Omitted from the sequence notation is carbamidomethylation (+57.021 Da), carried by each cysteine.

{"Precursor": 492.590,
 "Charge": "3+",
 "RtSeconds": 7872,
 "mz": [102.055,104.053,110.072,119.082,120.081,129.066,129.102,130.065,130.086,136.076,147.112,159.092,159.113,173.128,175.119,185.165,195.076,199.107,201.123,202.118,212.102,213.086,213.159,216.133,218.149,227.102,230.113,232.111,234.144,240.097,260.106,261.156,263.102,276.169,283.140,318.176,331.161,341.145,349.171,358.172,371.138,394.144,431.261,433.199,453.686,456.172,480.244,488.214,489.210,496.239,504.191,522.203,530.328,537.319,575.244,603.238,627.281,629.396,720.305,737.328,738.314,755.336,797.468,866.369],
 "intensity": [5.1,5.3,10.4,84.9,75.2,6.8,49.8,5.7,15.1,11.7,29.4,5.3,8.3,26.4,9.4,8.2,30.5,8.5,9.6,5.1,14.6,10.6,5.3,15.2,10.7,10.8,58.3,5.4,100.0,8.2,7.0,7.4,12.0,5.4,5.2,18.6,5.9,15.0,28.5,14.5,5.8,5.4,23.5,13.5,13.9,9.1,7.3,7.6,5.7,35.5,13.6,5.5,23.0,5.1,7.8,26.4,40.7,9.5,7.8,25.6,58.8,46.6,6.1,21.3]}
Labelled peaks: 102.055 is imm(E), 120.081 is imm(F), 129.102 is y1-H2O, 130.086 is y1-NH3, 147.112 is y1, 195.076 is b2-H2O, 213.086 is b2, 216.133 is y4^2, 261.156 is y2, 318.176 is y3, 341.145 is internal-PEN, 431.261 is y4, 456.172 is b4, 488.214 is internal-PENF, 530.328 is y5, 575.244 is a5, 603.238 is b5, 629.396 is y6
Sequence: DPENFPFVVLGNK - 99%
Molecular formula: C69H102N16O20
Explained intensity: 32%
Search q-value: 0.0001
Neutral mass: 1474.748 Da
Order taken from the database: D1-P2, E3-N4, P6-F7

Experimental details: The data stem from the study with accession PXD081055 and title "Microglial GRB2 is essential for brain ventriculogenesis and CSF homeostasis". Sampled organism(s): Mus musculus. The sample: material: whole brain; genotype: wild type (Grb2 fl/fl control). Digest: trypsin. Data were collected with HCD fragmentation on Q Exactive Plus.